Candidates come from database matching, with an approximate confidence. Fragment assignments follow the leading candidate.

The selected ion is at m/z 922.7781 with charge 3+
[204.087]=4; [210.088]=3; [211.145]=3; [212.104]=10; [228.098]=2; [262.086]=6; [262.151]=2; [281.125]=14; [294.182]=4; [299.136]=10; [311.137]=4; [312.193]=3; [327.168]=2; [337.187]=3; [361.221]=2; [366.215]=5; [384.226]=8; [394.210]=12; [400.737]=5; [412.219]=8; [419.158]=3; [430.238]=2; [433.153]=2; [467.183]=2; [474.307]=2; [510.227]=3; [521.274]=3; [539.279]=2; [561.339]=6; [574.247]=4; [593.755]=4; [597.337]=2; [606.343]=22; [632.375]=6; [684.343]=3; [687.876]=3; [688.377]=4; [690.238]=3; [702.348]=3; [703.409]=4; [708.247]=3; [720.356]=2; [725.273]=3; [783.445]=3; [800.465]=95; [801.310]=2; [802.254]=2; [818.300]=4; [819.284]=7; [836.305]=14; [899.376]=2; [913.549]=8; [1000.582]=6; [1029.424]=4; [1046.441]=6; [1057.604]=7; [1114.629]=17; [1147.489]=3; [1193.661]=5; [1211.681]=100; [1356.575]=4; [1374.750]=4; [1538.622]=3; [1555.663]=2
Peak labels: 262.151: y2 | 361.221: y3 | 474.307: y4 | 561.339: y5 | 632.375: y6 | 703.409: y7 | 800.465: y8 | 400.737: y8^2 | 913.549: y9 | 1000.582: y10 | 1057.604: y11 | 1114.629: y12 | 1211.681: y13 | 606.343: y13^2 | 1374.750: y14 | 687.876: y14^2 | 262.086: b2 | 433.153: b4 | 708.247: b6 | 836.305: b7 | 1046.441: b9 | 1147.489: b10 | 1555.663: b14 | 783.445: y8-NH3 | 1193.661: y13-H2O | 597.337: y13-H2O^2 | 690.238: b6-H2O | 818.300: b7-H2O | 819.284: b7-NH3 | 1029.424: b9-NH3 | 1538.622: b14-NH3 | 211.145: PL internal | 212.104: PGG internal | 294.182: PLT-H2O internal | 299.136: PGGS internal | 312.193: PLT internal | 327.168: PAAS internal | 412.219: PGGSL internal | 688.377: y14^2 isotope
Candidate peptides:
1. TC[Carbamidomethyl]NGQM[Oxidation]QPLTGSTYPGGSLPAASIVSR	99%
PTMs: carbamidomethylation on C2 and oxidation on M6; Theoretical neutral mass: 2765.3113 Da; Mass error: +0.4 ppm; Intensity explained: 80%; Backbone bonds with an ion: 19 of 26; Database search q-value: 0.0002; Precursor neutral mass: 2765.312 Da; Residues whose order the peaks leave open: T1-C2, N3-G4, Q5-M6, P8-L9, G11-T13, S26-R27

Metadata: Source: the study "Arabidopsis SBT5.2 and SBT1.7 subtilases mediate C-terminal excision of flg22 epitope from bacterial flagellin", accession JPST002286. Apoplastic fluid or o-chlorophenol-extracted culture medium proteins (or gel pieces) reduced with TCEP, alkylated, Lys-C/trypsin digested, C18 desalted; flagellin digests extracted without trypsin. Nano-LC C18, Q Exactive DDA, HCD top10. Experimental condition: organism: Arabidopsis thaliana; strain: Columbia; material: submerged culture medium; genotype: wild type; medium: B5 liquid medium with 1% sucrose; extract: Lys-C/trypsin digest. Proteins were digested with trypsin. The spectra come from Q Exactive, and fragmentation was by HCD.